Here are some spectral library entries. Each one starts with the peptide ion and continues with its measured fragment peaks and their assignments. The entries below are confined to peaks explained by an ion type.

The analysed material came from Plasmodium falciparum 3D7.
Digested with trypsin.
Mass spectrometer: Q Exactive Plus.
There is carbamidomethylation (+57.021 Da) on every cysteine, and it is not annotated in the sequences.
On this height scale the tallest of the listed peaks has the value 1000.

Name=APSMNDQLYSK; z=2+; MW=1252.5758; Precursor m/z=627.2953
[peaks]
129.103; 631 <y1-18> / 130.087; 248 <y1-17> / 136.076; 1000 <imm(Y)> / 141.103; 597 <a2>
147.113; 394 <y1> / 157.098; 123 <internal-PS-28> / 169.098; 413 <b2> / 185.093; 216 <internal-PS>
216.135; 173 <y2-18> / 234.145; 585 <y2> / 238.119; 102 <b3-18> / 242.150; 107 <internal-QL>
256.129; 192 <b3> / 358.137; 78 <internal-NDQ> / 397.209; 309 <y3> / 510.296; 164 <y4>
591.779; 754 <y10^2+> / 638.356; 134 <y5> / 753.379; 166 <y6> / 867.425; 465 <y7>
998.465; 390 <y8> / 1085.498; 876 <y9> / 1182.544; 88 <y10>
Reliability: confident

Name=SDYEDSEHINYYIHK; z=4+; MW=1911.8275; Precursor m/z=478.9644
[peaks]
102.056; 41 <imm(E)> / 110.072; 300 <imm(H)> / 129.103; 87 <y1-18> / 130.087; 49 <y1-17>
136.076; 1000 <imm(Y)> / 147.113; 69 <y1> / 175.072; 158 <a2> / 203.067; 126 <b2>
266.162; 80 <y2-18> / 284.172; 127 <y2> / 397.256; 66 <y3> / 469.169; 29 <internal-DSEH>
544.287; 43 <y8^2+> / 560.321; 47 <y4> / 652.326; 25 <y10^2+> / 709.841; 56 <y11^2+>
710.341; 57 <y11^2+ 13C> / 723.388; 23 <y5> / 765.356; 29 <y12-18^2+> / 765.857; 32 <y12-18^2+ 13C>
774.362; 42 <y12^2+> / 837.427; 60 <y6> / 950.514; 35 <y7>
Reliability: confident